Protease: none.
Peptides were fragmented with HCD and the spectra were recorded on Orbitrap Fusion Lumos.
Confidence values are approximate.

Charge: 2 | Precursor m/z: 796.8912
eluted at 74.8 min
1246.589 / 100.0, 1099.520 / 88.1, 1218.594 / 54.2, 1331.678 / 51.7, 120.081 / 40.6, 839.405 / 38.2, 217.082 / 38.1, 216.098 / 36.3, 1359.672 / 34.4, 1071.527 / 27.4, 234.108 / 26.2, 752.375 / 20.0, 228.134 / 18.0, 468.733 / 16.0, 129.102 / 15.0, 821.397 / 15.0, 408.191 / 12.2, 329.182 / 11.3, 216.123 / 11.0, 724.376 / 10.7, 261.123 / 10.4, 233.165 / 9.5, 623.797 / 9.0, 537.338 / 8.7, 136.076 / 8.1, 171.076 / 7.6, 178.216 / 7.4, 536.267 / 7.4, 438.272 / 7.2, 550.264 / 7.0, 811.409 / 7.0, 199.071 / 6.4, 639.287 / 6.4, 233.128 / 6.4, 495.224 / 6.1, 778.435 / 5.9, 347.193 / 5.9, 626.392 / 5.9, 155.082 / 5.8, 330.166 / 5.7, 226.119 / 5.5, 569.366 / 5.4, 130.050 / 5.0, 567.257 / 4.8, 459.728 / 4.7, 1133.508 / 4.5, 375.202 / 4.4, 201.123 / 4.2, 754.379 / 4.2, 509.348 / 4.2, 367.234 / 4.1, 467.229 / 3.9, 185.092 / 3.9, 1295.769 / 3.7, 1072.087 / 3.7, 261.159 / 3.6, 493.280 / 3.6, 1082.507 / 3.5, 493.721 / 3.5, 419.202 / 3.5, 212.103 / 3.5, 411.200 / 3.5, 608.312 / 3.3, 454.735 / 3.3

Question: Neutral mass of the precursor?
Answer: Neutral mass: 1591.768 Da; formula: (m/z − 1.00728) × 2.

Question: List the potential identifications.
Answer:
* FDRGYISPYFINT, 99%

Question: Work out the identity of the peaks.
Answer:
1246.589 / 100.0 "b10", 1099.520 / 88.1 "b9", 1218.594 / 54.2 "a10", 1331.678 / 51.7 "a11", 120.081 / 40.6 "immonium F", 839.405 / 38.2 "b7", 217.082 / 38.1 "y2-NH3", 216.098 / 36.3 "y2-H2O", 1359.672 / 34.4 "b11", 1071.527 / 27.4 "a9", 234.108 / 26.2 "y2", 752.375 / 20.0 "b6", 228.134 / 18.0 "internal-IN", 468.733 / 16.0 "b8(2+)", 129.102 / 15.0 "?", 821.397 / 15.0 "b7-H2O", 408.191 / 12.2 "internal-PYF", 329.182 / 11.3 "y3-H2O", 216.123 / 11.0 "?", 724.376 / 10.7 "a6", 261.123 / 10.4 "internal-PY", 233.165 / 9.5 "internal-FI-CO", 623.797 / 9.0 "b10(2+)", 537.338 / 8.7 "?", 136.076 / 8.1 "immonium Y", 171.076 / 7.6 "?", 178.216 / 7.4 "?", 536.267 / 7.4 "?", 438.272 / 7.2 "?", 550.264 / 7.0 "b9(2+)", 811.409 / 7.0 "a7", 199.071 / 6.4 "?", 639.287 / 6.4 "b5", 233.128 / 6.4 "internal-PY-CO", 495.224 / 6.1 "internal-SPYF", 778.435 / 5.9 "?", 347.193 / 5.9 "y3", 626.392 / 5.9 "?", 155.082 / 5.8 "?", 330.166 / 5.7 "y3-NH3", 226.119 / 5.5 "?", 569.366 / 5.4 "?", 130.050 / 5.0 "?", 567.257 / 4.8 "?", 459.728 / 4.7 "b8-H2O(2+)", 1133.508 / 4.5 "?", 375.202 / 4.4 "internal-FIN", 201.123 / 4.2 "internal-IS", 754.379 / 4.2 "y6", 509.348 / 4.2 "?", 367.234 / 4.1 "?", 467.229 / 3.9 "?", 185.092 / 3.9 "internal-SP", 1295.769 / 3.7 "?", 1072.087 / 3.7 "?", 261.159 / 3.6 "internal-FI", 493.280 / 3.6 "?", 1082.507 / 3.5 "?", 493.721 / 3.5 "?", 419.202 / 3.5 "b3", 212.103 / 3.5 "?", 411.200 / 3.5 "b7-H2O(2+)", 608.312 / 3.3 "?", 454.735 / 3.3 "?"

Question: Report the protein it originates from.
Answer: 60 kDa heat shock protein, mitochondrial (HSPD1, P10809), residues 219 to 231.

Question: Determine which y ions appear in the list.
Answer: y2, y3 and y6.